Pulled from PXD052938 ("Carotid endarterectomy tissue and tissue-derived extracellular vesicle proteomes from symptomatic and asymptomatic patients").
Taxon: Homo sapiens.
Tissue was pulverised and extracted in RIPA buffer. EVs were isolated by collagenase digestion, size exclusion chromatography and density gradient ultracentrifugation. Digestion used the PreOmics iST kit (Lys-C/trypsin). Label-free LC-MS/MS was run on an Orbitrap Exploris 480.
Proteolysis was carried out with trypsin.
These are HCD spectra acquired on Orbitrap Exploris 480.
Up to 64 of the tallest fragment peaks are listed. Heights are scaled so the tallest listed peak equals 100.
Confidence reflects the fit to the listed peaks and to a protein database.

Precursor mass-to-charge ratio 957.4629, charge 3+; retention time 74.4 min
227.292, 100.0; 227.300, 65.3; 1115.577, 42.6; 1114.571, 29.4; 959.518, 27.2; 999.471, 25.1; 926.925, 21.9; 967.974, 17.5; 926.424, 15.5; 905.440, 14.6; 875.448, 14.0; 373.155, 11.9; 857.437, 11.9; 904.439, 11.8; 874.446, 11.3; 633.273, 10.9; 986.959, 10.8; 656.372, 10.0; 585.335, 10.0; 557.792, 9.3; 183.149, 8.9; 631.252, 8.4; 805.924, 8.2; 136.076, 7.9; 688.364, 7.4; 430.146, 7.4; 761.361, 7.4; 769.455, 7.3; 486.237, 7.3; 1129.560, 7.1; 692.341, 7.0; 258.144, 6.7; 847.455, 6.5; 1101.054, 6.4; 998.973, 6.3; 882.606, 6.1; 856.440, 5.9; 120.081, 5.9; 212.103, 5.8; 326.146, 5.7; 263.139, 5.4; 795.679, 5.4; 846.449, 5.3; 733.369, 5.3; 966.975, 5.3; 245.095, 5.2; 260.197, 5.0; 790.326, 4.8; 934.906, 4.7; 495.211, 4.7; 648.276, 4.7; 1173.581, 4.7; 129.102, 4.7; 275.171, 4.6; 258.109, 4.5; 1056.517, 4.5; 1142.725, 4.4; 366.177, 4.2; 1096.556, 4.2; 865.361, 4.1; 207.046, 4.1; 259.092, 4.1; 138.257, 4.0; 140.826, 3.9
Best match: QEFGWLIPM[Oxidation]QLM[Oxidation]SYPLSEGQLDQK [90%]
PTMs: oxidation on M9 and oxidation on M12 | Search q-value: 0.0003 | Organism: Homo sapiens | Neutral mass: 2869.367 Da
Assignments: y10 at 1114.571; y8 at 904.439; b7 at 874.446; y10 2+ at 557.792; b5-NH3 at 631.252; immonium Y at 136.076; y6 at 688.364; b6 at 761.361; y2-NH3 at 258.144; y17 2+ at 998.973; b7-H2O at 856.440; immonium F at 120.081; a7 at 846.449; a6 at 733.369; y17-CH4SO 2+ at 966.975; b5 at 648.276; y1-H2O at 129.102; y2 at 275.171; b2 at 258.109; y10-H2O at 1096.556